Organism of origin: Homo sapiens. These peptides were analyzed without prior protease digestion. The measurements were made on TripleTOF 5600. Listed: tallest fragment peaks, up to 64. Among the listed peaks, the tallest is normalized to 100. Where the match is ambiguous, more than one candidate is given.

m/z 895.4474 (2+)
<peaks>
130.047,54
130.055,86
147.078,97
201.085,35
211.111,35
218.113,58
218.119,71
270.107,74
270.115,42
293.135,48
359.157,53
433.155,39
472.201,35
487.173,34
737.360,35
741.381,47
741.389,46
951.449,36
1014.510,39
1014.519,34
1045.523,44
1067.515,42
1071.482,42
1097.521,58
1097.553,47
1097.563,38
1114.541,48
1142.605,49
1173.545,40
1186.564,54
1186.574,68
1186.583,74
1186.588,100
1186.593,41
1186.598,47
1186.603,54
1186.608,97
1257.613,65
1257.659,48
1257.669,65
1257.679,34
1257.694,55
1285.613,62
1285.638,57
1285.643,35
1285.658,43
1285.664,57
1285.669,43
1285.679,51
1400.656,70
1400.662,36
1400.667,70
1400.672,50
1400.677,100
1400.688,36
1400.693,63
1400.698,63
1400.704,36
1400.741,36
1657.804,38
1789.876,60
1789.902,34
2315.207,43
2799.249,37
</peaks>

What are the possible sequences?
LNEDLRSWTAVDTAAQ - 90%; or LNEDLRSWTAADTVAQ - 5%

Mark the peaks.
130.047 -> y1-NH3, 147.078 -> y1, 201.085 -> y2-NH3, 211.111 -> b2-NH3, 218.113 -> y2, 472.201 -> b4, 741.389 -> b6, 1014.510 -> b8, 1097.553 -> b9-H2O, 1186.583 -> b10, 1257.659 -> a11, 1285.658 -> b11, 1400.677 -> b12, 1789.876 -> parent

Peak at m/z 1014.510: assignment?
You are looking at b8 at m/z 1014.510, which corresponds to the first 8 residues (LNEDLRSW), charge 1+.

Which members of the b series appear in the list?
b4, b6, b8, b10, b11 and b12.

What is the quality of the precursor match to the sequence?
The deviation from the calculated m/z of 895.4394 is +8.9 ppm.

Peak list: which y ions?
y1 and y2.